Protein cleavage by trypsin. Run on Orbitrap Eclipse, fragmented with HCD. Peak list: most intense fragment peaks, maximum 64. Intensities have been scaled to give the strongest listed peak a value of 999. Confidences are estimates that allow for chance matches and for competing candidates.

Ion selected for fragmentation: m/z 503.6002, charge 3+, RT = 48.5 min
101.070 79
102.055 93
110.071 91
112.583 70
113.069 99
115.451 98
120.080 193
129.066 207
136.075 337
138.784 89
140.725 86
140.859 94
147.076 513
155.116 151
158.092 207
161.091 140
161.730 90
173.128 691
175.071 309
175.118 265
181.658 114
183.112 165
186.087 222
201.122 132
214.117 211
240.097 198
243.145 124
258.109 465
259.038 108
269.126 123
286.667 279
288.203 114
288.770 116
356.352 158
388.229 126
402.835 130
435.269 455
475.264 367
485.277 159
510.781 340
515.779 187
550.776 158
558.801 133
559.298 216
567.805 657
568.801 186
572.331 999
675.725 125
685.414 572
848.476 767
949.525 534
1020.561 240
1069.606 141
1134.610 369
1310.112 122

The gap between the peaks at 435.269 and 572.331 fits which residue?
Taking the difference yields 137.062, in agreement with histidine (H), residue mass 137.059.

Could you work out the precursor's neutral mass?
Neutral mass = 3 × (m/z − 1.00728) = 1507.779 Da.

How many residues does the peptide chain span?
Peptide length = 13 residues.

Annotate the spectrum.
175.118 = y1; 288.203 = y2; 435.269 = y3; 572.331 = y4; 286.667 = y4^2+; 685.414 = y5; 848.476 = y6; 949.525 = y7; 475.264 = y7^2+; 1020.561 = y8; 510.781 = y8^2+; 1134.610 = y9; 567.805 = y9^2+; 175.071 = b2; 158.092 = y1-NH3; 558.801 = y9-H2O^2+; 559.298 = y9-NH3^2+; 258.109 = b3-H2O; 147.076 = a2; 173.128 = int TV-CO; 183.112 = int TV-H2O; 186.087 = int NA; 201.122 = int TV; 214.117 = int VN; 110.071 = Imm-H; 120.080 = Imm-F; 136.075 = Imm-Y

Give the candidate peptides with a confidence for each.
SSTVNATYIHFLR [high, 99%]

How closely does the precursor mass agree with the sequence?
Using the theoretical m/z of 503.6001, one obtains an error of +0.3 ppm.

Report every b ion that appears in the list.
b2.